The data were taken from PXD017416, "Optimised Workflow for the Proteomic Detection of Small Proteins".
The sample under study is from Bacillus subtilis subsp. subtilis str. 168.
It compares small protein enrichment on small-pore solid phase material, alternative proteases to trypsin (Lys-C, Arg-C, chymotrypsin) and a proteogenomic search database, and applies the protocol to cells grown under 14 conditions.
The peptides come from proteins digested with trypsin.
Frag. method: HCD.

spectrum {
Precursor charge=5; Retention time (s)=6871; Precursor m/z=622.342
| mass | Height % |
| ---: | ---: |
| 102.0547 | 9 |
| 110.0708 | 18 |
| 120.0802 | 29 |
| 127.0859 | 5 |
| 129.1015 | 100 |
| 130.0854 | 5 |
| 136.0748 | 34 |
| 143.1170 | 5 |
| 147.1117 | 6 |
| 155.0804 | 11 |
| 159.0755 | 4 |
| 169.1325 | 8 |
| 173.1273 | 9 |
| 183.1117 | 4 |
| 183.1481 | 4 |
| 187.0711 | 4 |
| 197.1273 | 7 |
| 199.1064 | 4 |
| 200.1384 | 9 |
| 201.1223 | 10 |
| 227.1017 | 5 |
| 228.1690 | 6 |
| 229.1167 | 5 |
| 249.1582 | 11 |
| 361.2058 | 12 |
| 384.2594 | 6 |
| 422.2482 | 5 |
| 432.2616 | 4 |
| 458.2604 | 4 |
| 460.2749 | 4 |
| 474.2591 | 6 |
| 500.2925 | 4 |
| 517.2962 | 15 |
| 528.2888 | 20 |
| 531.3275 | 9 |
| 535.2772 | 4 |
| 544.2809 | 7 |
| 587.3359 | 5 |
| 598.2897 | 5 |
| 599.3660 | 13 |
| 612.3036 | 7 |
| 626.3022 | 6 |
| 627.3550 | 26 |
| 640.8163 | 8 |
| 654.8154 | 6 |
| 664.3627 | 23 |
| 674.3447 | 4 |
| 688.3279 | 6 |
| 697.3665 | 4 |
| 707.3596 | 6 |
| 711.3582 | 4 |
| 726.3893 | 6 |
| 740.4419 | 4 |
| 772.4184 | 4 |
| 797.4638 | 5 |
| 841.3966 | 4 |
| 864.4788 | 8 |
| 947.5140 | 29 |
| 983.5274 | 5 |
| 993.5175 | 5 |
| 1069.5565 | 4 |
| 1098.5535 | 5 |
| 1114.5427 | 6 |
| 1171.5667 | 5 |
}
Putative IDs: {"GRVSQVLGPVVDVRFEDGHLPEIYNAIK": "possible, 60%"}
Assigned peaks: 129.1015 y1-H2O; 136.0748 imm Y; 947.5140 y8; 120.0802 imm F; 627.3550 b6; 528.2888 b5; 110.0708 imm H; 102.0547 imm E; 474.2591 y8²⁺; 688.3279 internal PEIYNA; 147.1117 y1; 130.0854 y1-NH3; 797.4638 b8; 740.4419 b7; 500.2925 a5